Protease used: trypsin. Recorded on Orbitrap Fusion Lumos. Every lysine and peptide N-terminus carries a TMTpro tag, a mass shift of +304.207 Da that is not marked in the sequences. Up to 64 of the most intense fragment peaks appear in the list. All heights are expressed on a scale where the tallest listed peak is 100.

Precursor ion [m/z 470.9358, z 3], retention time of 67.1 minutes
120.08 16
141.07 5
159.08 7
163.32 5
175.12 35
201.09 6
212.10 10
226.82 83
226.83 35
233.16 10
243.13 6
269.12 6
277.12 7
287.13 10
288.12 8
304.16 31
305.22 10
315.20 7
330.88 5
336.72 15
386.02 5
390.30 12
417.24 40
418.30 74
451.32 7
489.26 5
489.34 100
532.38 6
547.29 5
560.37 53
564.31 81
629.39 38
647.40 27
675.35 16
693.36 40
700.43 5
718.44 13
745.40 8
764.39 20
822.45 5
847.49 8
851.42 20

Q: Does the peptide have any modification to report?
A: No modifications to list.

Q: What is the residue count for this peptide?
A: Length: 10 residues.

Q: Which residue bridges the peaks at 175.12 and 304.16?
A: The residue mass of glutamate (E) is 129.04, which matches the gap of 129.04.

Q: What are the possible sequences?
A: LAASAEFIER 0.99

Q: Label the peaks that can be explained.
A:
175.12,y1
304.16,y2
417.24,y3
564.31,y4
693.36,y5
764.39,y6
851.42,y7
418.30,b1
489.34,b2
560.37,b3
647.40,b4
718.44,b5
847.49,b6
287.13,y2-NH3
547.29,y4-NH3
675.35,y5-H2O
629.39,b4-H2O
700.43,b5-H2O
390.30,a1
532.38,a3
141.07,AS-H2O internal
159.08,AS internal
201.09,AE internal
243.13,IE internal
277.12,EF internal
288.12,SAE internal
120.08,immonium F
305.22,whole tag

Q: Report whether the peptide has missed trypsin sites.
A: It has none.